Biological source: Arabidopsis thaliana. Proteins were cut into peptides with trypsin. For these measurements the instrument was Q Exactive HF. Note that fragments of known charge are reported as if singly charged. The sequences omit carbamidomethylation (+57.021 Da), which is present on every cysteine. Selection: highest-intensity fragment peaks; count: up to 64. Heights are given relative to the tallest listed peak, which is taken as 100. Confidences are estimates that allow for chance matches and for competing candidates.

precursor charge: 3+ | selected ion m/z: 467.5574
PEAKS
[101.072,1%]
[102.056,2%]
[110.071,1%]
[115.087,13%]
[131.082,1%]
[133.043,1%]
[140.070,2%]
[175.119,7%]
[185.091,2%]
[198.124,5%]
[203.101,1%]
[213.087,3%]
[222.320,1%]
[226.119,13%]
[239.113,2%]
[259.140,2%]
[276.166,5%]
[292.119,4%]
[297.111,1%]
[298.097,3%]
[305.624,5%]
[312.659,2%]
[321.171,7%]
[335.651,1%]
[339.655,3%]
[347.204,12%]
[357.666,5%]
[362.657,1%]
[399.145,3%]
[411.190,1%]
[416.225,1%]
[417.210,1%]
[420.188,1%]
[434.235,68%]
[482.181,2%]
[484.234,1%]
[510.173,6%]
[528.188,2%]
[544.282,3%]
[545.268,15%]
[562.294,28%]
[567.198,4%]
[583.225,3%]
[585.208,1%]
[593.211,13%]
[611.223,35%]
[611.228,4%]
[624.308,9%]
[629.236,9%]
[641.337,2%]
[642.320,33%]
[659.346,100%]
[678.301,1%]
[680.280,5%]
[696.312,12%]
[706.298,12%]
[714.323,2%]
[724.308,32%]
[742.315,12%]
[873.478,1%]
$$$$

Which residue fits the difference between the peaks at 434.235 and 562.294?
The step is 128.059; glutamine (Q) has residue mass 128.059 and matches it.

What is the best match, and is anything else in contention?
ETCHTLPQSATR
Confidence: 99%

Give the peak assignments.
101.072,imm(Q)
102.056,a1
110.071,imm(H)
133.043,imm(C(cam))
175.119,y1
198.124,int(PQ-CO)
203.101,a2
213.087,b2-H2O
226.119,int(PQ)
239.113,int(HT)
259.140,y2-NH3
276.166,y2
298.097,int(CH)
321.171,y6-H2O++
347.204,y3
362.657,b6-H2O++
399.145,int(TCH)
416.225,y4-H2O
417.210,y4-NH3
420.188,b7++
434.235,y4
510.173,b4-H2O
528.188,b4
544.282,y5-H2O
545.268,y5-NH3
562.294,y5
611.223,b5-H2O
629.236,b5
641.337,y6-H2O
642.320,y6-NH3
659.346,y6
714.323,a6
724.308,b6-H2O
742.315,b6
873.478,y8

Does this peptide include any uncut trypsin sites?
No missed cleavages.